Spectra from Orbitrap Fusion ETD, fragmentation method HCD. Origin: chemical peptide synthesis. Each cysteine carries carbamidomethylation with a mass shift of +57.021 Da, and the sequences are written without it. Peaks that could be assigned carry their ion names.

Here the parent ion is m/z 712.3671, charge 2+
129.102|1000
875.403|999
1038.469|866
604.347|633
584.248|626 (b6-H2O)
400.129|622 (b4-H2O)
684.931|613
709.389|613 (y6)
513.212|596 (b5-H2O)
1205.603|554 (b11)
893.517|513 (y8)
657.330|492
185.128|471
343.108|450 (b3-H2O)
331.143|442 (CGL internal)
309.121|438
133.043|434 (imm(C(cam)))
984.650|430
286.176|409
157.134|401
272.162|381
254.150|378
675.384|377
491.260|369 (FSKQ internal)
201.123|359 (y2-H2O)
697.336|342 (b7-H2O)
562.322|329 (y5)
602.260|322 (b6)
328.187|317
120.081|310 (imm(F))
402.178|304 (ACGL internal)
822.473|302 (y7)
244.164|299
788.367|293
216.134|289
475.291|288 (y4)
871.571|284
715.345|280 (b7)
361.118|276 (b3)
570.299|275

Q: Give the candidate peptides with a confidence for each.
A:
1) EACGLAIFSKQIS: 99%

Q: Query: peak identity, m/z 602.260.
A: The ion b6 gives the peak at m/z 602.260; it corresponds to the first 6 residues (EACGLA), charge 1+.

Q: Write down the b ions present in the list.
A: b3, b6, b7 and b11.

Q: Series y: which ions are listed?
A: y4, y5, y6, y7 and y8.

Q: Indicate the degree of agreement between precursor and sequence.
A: The theoretical m/z is 712.3661, which gives an error of +1.4 ppm.